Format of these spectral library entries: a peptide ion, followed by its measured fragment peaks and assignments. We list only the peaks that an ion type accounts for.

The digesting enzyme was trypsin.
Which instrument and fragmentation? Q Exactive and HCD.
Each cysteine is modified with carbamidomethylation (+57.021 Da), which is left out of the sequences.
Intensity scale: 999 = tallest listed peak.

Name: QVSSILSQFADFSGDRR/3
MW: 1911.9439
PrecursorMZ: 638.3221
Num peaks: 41
166.114 209 y2^2+
173.129 69 internal-SI-CO
175.120 195 y1
183.114 401 internal-SI-H2O
200.140 415 a2
201.124 55 internal-SI
210.124 162 b2-H2O
211.109 100 b2-NH3
216.098 64 internal-SQ
228.135 105 b2
270.145 117 internal-SSI-H2O
288.156 60 internal-SSI
297.157 47 b3-H2O
298.140 77 b3-NH3
313.211 72 y2-H2O
331.221 447 y2
369.189 325 y6^2+
384.189 50 b4-H2O
385.173 75 b4-NH3
462.219 34 y8^2+
497.275 46 b5-H2O
535.754 93 y9^2+
573.276 50 y5-NH3
599.789 72 y10^2+
632.322 294 parent-H2O^3+
643.302 553 y11^2+
690.839 46 y12-H2O^2+
691.340 53 y12-H2O^2+ isotope
699.844 839 y12^2+
719.361 113 y6-H2O
720.348 96 y6-NH3
737.371 246 y6
756.386 244 y13^2+
799.901 190 y14^2+
834.408 85 y15-H2O^2+
843.418 999 y15^2+
892.952 86 y16^2+
906.414 76 y8-NH3
1158.584 47 b11-H2O
1268.569 46 y11-NH3
1564.740 43 b15-H2O
Certainty: 0.99

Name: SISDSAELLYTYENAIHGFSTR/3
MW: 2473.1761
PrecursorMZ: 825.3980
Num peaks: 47
173.129 999 a2
175.119 50 y1
201.088 43 internal-AE
201.124 261 b2
203.067 47 internal-SD
215.140 59 internal-EL-CO
227.176 35 internal-LL
243.135 55 internal-EL
272.088 94 internal-SDS-H2O
288.120 81 internal-SAE
290.100 87 internal-SDS
314.172 58 internal-AEL
361.137 33 internal-SDSA
363.199 73 y3
401.204 63 internal-SAEL
510.267 64 y4
567.292 360 y5
647.815 50 y11^2+
672.286 50 b7-H2O
689.825 45 y12-NH3^2+
698.340 124 y12^2+
704.350 496 y6
771.363 44 y13-NH3^2+
779.872 135 y13^2+
780.369 177 y13^2+ isotope
785.368 38 b8-H2O
817.434 161 y7
836.413 86 y14^2+
836.908 98 y14^2+ isotope
888.474 161 y8
892.957 51 y15^2+
893.451 66 y15^2+ isotope
957.480 47 y16^2+
1002.512 212 y9
1131.561 118 y10
1132.557 152 y10 isotope
1137.546 47 y20^2+
1138.047 99 y20^2+ isotope
1294.618 180 y11
1295.622 189 y11 isotope
1395.671 206 y12
1396.667 247 y12 isotope
1541.720 43 y13-NH3
1558.729 225 y13
1559.726 234 y13 isotope
1671.826 74 y14
1672.819 99 y14 isotope
Certainty: 0.99

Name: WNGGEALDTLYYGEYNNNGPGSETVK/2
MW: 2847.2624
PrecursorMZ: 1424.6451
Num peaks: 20
527.193 278 b5-NH3
598.231 416 b6-NH3
615.256 175 b6
717.380 717 y7
774.403 731 y8
843.373 256 b8
888.451 446 y9
1002.493 457 y10
1040.478 288 b10-NH3
1116.529 370 y11
1279.601 635 y12
1408.641 297 y13
1448.630 433 y14-NH3
1465.650 999 y14
1628.712 899 y15
1774.739 315 y16-NH3
1791.794 607 y16
1792.787 725 y16 isotope
1904.876 348 y17
2120.925 367 y19
Certainty: 0.99